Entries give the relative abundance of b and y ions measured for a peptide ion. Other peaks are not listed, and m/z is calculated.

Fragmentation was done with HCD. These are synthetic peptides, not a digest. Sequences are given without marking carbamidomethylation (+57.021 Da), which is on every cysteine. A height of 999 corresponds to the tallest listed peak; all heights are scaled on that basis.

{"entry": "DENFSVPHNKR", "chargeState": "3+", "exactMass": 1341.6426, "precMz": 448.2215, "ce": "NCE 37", "x": [175.12, 245.08, 277.66, 303.21, 326.19, 359.12, 375.72, 417.26, 419.24, 492.77, 554.32, 651.37, 750.44, 837.47], "int": [330, 140, 280, 60, 639, 20, 50, 220, 30, 20, 220, 999, 80, 150], "ion": ["y_1", "b_2", "y_4++", "y_2", "y_5++", "b_3", "y_6++", "y_3", "y_7++", "y_8++", "y_4", "y_5", "y_6", "y_7"]}

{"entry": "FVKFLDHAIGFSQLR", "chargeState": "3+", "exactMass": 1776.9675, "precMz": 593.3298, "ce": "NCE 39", "x": [175.12, 247.14, 288.20, 375.24, 416.26, 444.24, 479.76, 503.29, 514.79, 522.31, 572.30, 628.84, 650.36, 702.38, 707.38, 750.42, 766.42, 820.47, 887.48, 891.50, 958.51, 1028.56, 1143.59, 1256.67, 1403.74], "int": [480, 100, 70, 30, 40, 140, 30, 170, 70, 80, 20, 20, 120, 80, 999, 150, 80, 679, 40, 500, 30, 200, 100, 50, 30], "ion": ["y_1", "b_2", "y_2", "b_3", "y_3", "b_7++", "b_8++", "y_4", "y_9++", "b_4", "y_10++", "y_11++", "y_5", "y_12++", "y_6", "b_6", "y_13++", "y_7", "b_7", "y_8", "b_8", "y_9", "y_10", "y_11", "y_12"]}

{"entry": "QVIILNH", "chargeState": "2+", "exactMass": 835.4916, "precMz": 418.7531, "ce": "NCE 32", "x": [156.08, 228.13, 270.12, 341.22, 383.20, 496.29, 609.37], "int": [999, 150, 589, 80, 500, 400, 220], "ion": ["y_1", "b_2", "y_2", "b_3", "y_3", "y_4", "y_5"]}

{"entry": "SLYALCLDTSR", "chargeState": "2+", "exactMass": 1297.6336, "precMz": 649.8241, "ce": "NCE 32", "x": [175.12, 201.12, 262.15, 363.20, 364.19, 376.17, 432.72, 435.22, 478.23, 549.77, 591.31, 751.34, 864.42, 935.46, 936.45, 1098.52], "int": [110, 410, 70, 270, 350, 40, 70, 170, 210, 40, 340, 999, 869, 889, 170, 639], "ion": ["y_1", "b_2", "y_2", "y_3", "b_3", "y_6++", "y_7++", "b_4", "y_4", "y_9++", "y_5", "y_6", "y_7", "y_8", "b_8", "y_9"]}

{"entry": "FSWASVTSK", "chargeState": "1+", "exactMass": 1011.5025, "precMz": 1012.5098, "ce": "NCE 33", "x": [147.11, 234.14, 235.11, 335.19, 421.19, 434.26, 492.22, 521.29, 579.26, 592.33, 678.32, 778.41, 779.37, 865.44], "int": [170, 280, 80, 999, 360, 500, 370, 859, 210, 500, 90, 300, 90, 130], "ion": ["y_1", "y_2", "b_2", "y_3", "b_3", "y_4", "b_4", "y_5", "b_5", "y_6", "b_6", "y_7", "b_7", "y_8"]}

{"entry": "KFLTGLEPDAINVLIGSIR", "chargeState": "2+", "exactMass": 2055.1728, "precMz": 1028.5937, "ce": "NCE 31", "x": [175.12, 276.17, 288.20, 389.25, 432.26, 490.30, 545.34, 547.32, 634.37, 658.42, 660.41, 757.49, 789.45, 871.54, 984.62, 1001.53, 1055.66, 1170.68, 1185.65, 1267.74, 1396.78, 1398.76, 1509.86, 1511.85, 1566.89, 1667.93, 1781.02], "int": [80, 69, 23, 161, 172, 103, 80, 80, 34, 103, 241, 34, 494, 103, 69, 69, 207, 46, 11, 999, 253, 92, 46, 23, 115, 69, 11], "ion": ["y_1", "b_2", "y_2", "b_3", "y_4", "b_4", "y_5", "b_5", "y_12++", "y_6", "b_6", "y_7", "b_7", "y_8", "y_9", "b_9", "y_10", "y_11", "b_11", "y_12", "y_13", "b_13", "y_14", "b_14", "y_15", "y_16", "y_17"]}

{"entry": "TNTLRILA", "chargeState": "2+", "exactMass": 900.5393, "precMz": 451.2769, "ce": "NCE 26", "x": [203.14, 216.10, 293.67, 317.15, 350.21, 400.75, 406.75, 472.32, 585.41, 586.33, 686.46, 699.41, 800.50, 812.50], "int": [140, 410, 120, 70, 120, 10, 20, 170, 310, 150, 999, 350, 150, 60], "ion": ["y_2", "b_2", "b_5++", "b_3", "b_6++", "y_7++", "b_7++", "y_4", "y_5", "b_5", "y_6", "b_6", "y_7", "b_7"]}

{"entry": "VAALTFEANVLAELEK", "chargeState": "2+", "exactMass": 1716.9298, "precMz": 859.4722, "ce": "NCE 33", "x": [147.11, 171.11, 242.15, 276.16, 355.23, 389.24, 456.28, 518.28, 589.32, 603.35, 631.83, 682.36, 702.40, 732.39, 738.90, 801.47, 803.43, 915.51, 917.47, 986.55, 1016.54, 1115.59, 1262.66, 1363.71, 1476.79, 1547.83], "int": [80, 569, 999, 80, 90, 130, 60, 190, 290, 20, 20, 20, 280, 20, 10, 100, 20, 220, 30, 420, 30, 420, 559, 579, 90, 60], "ion": ["y_1", "b_2", "b_3", "y_2", "b_4", "y_3", "b_5", "y_4", "y_5", "b_6", "y_11++", "y_12++", "y_6", "b_7", "y_13++", "y_7", "b_8", "y_8", "b_9", "y_9", "b_10", "y_10", "y_11", "y_12", "y_13", "y_14"]}

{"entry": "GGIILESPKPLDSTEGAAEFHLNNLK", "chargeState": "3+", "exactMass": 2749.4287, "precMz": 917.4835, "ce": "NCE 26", "x": [147.11, 228.13, 260.20, 341.22, 369.72, 374.24, 443.25, 454.30, 488.28, 543.29, 578.81, 583.34, 601.37, 607.32, 670.38, 671.84, 738.43, 765.88, 797.92, 833.44, 885.49, 928.46, 992.51, 1014.54, 1041.04, 1075.54, 1084.55, 1085.57, 1105.66, 1132.08, 1149.07, 1156.61, 1189.11, 1205.62, 1213.63, 1220.69, 1246.13, 1262.16, 1302.67, 1307.72, 1342.68, 1408.77, 1537.81], "int": [272, 818, 91, 818, 182, 182, 182, 363, 363, 363, 182, 272, 363, 363, 182, 91, 545, 272, 272, 182, 636, 454, 91, 454, 636, 363, 726, 999, 91, 182, 545, 182, 182, 545, 545, 182, 182, 182, 182, 91, 182, 91, 91], "ion": ["y_1", "b_3", "y_2", "b_4", "y_6++", "y_3", "y_7++", "b_5", "y_4", "y_9++", "y_10++", "b_6", "y_5", "y_11++", "b_7", "y_12++", "y_6", "y_14++", "b_16++", "b_17++", "y_7", "y_17++", "y_18++", "y_8", "y_19++", "b_21++", "y_20++", "y_9", "b_11", "b_22++", "y_21++", "y_10", "b_23++", "y_22++", "y_11", "b_12", "b_24++", "y_23++", "b_25++", "b_13", "y_12", "b_14", "b_15"]}

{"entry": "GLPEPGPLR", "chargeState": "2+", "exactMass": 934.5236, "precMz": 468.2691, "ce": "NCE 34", "x": [171.11, 175.12, 268.17, 270.17, 383.22, 385.26, 442.28, 539.33, 668.37, 765.43], "int": [40, 80, 10, 190, 80, 30, 40, 999, 70, 200], "ion": ["b_2", "y_1", "b_3", "y_5++", "y_7++", "y_3", "y_4", "y_5", "y_6", "y_7"]}

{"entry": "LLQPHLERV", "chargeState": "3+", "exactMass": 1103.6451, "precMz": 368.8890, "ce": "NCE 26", "x": [227.18, 274.19, 327.19, 375.72, 403.23, 439.75, 496.29, 516.31, 653.37, 750.43], "int": [70, 40, 440, 999, 110, 50, 200, 260, 240, 739], "ion": ["b_2", "y_2", "y_5++", "y_6++", "y_3", "y_7++", "y_8++", "y_4", "y_5", "y_6"]}

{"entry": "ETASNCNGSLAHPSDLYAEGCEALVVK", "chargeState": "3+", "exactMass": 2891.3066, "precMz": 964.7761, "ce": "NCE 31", "x": [147.11, 231.10, 246.18, 302.13, 345.25, 389.17, 438.24, 458.33, 503.21, 529.37, 658.41, 818.44, 825.91, 875.47, 894.44, 909.39, 929.95, 986.50, 1004.51, 1030.01, 1058.52, 1075.55, 1115.54, 1195.56, 1238.61, 1242.52, 1252.58, 1296.10, 1331.62, 1351.69, 1466.72, 1553.75, 1650.80, 1787.86, 1858.90], "int": [440, 380, 609, 150, 450, 90, 120, 290, 160, 340, 190, 210, 250, 889, 240, 60, 50, 220, 589, 100, 450, 799, 450, 400, 390, 90, 270, 320, 180, 200, 110, 90, 999, 100, 40], "ion": ["y_1", "b_2", "y_2", "b_3", "y_3", "b_4", "y_8++", "y_4", "b_5", "y_5", "y_6", "y_7", "y_15++", "y_8", "y_16++", "b_17++", "y_17++", "y_18++", "y_9", "y_19++", "y_20++", "y_10", "y_21++", "y_22++", "y_11", "b_12", "y_23++", "y_24++", "y_25++", "y_12", "y_13", "y_14", "y_15", "y_16", "y_17"]}

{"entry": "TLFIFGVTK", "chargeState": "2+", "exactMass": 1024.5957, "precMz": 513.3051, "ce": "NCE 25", "x": [215.14, 248.16, 362.21, 404.25, 406.24, 462.78, 475.29, 551.32, 664.40, 811.47, 924.56], "int": [400, 30, 90, 40, 60, 20, 10, 200, 210, 999, 20], "ion": ["b_2", "y_2", "b_3", "y_4", "y_7++", "y_8++", "b_4", "y_5", "y_6", "y_7", "y_8"]}

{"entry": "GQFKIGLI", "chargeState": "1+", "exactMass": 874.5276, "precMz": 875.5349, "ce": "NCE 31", "x": [186.09, 333.16, 415.29, 461.25, 543.39, 574.33, 631.36, 690.45, 744.44], "int": [679, 529, 30, 190, 230, 999, 300, 130, 350], "ion": ["b_2", "b_3", "y_4", "b_4", "y_5", "b_5", "b_6", "y_6", "b_7"]}